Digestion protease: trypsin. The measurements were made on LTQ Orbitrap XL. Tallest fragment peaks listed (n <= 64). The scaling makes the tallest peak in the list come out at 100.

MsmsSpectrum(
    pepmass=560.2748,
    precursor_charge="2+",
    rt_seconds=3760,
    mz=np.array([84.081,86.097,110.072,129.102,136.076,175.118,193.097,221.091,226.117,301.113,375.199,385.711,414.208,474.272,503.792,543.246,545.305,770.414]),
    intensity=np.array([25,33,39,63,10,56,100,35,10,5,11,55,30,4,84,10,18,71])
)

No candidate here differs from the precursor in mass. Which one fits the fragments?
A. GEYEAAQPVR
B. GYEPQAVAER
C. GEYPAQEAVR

B, GYEPQAVAER.

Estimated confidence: firm, 99%
Labelled peaks:
136.08	imm. Y
175.12	y1
193.10	a2
221.09	b2
226.12	int PQ
375.20	y3
385.71	y7^2
474.27	y4
545.31	y5
770.41	y7